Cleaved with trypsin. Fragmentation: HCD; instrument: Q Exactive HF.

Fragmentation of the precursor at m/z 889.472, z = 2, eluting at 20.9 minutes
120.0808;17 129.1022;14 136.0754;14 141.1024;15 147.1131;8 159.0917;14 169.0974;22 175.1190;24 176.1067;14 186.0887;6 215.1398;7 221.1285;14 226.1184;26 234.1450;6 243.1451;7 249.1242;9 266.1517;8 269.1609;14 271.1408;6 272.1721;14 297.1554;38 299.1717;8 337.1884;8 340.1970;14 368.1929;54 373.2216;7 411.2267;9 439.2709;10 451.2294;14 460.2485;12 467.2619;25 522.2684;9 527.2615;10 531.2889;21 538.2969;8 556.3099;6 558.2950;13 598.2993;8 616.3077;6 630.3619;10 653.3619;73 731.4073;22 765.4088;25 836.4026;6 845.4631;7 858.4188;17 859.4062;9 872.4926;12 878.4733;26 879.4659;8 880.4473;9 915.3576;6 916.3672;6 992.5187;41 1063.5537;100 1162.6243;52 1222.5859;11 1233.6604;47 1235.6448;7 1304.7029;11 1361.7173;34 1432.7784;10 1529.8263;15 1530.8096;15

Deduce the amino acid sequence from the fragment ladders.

Precursor at m/z 889.472 and 2+, hence neutral mass 1776.929 Da.

y ladder (C-terminus first), start = water + proton (19.018):
y1 175.1190: +156.1012 = R
y2 272.1721: +97.0531 = P
y3 373.2216: +101.0495 = T
y4 460.2485: +87.0269 = S
y5 531.2889: +71.0404 = A
y6 630.3619: +99.0730 = V
y7 731.4073: +101.0454 = T
y8 878.4733: +147.0660 = F
y9 992.5187: +114.0454 = N
y10 1063.5537: +71.0350 = A
y11 1162.6243: +99.0706 = V
y12 1233.6604: +71.0361 = A
y13 1304.7029: +71.0425 = A
y14 1361.7173: +57.0144 = G
y16 1529.8263: +168.1090 = a gap that could be A + P
Last y ion to whole peptide (MH+): 248.11 = a gap that could be F + T

For the b series, read from the N-terminus and start from a proton (1.007):
b2 249.1242: +248.1169 = a gap that could be F + T
b(n) 616.3077: +367.1835 = an unassigned stretch

Together the steps give [248.1169 Da][168.1090 Da]GAAVANFTVASTPR, with each open stretch written as its mass.

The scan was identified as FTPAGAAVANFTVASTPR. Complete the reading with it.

- FT: calculated 248.116, observed 248.1169
- PA: calculated 168.090, observed 168.1090
Peptide mass: 1776.916 Da (calculated).

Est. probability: 90%
Interpreted peaks: 175.1190 -> y1 | 272.1721 -> y2 | 373.2216 -> y3 | 460.2485 -> y4 | 531.2889 -> y5 | 630.3619 -> y6 | 731.4073 -> y7 | 878.4733 -> y8 | 992.5187 -> y9 | 1063.5537 -> y10 | 1162.6243 -> y11 | 1233.6604 -> y12 | 1304.7029 -> y13 | 1361.7173 -> y14 | 1529.8263 -> y16 | 765.4088 -> y16^2+ | 249.1242 -> b2 | 616.3077 -> b7 | 527.2615 -> b6-H2O | 598.2993 -> b7-H2O | 221.1285 -> a2 | 141.1024 -> internal PA-CO | 169.0974 -> internal PA | 186.0887 -> internal AN | 226.1184 -> internal PAG | 271.1408 -> internal AGAA | 297.1554 -> internal PAGA | 299.1717 -> internal GAAV | 368.1929 -> internal PAGAA | 467.2619 -> internal PAGAAV | 120.0808 -> imm F